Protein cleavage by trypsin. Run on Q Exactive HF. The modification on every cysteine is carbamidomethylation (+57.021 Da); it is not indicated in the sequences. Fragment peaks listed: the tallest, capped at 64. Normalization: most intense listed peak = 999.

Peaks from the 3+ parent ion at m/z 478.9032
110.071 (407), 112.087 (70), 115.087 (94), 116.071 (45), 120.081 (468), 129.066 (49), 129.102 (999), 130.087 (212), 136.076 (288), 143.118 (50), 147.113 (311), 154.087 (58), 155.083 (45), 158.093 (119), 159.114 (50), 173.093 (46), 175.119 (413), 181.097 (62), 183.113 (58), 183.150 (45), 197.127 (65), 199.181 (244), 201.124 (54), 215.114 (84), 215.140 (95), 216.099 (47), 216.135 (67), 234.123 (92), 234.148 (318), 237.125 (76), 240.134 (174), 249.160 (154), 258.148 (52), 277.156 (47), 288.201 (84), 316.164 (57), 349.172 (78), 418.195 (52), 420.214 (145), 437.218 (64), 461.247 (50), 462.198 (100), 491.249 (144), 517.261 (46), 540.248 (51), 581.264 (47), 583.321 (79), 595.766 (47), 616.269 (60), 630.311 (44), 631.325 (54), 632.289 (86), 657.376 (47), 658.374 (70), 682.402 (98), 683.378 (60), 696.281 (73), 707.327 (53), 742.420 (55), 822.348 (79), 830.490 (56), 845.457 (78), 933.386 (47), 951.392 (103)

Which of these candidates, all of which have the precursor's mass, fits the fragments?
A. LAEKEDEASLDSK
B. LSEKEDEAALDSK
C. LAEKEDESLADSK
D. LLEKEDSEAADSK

(D)
Count the b and y ions that match: 3 for A, 4 for B, 4 for C and 9 for D.

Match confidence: confident
Interpreted peaks: 147.113: y1 +K | 234.148: y2 +S | 349.172: y3 +D | 420.214: y4 +A | 491.249: y5 +A | 707.327: y7 +SE | 822.348: y8 +D | 951.392: y9 +E | 540.248: y10(2+) +K | 129.102: y1-18 | 130.087: y1-17 | 216.135: y2-18 | 237.125: y5-18(2+) | 933.386: y9-18 | 595.766: y11-18(2+) | 199.181: a2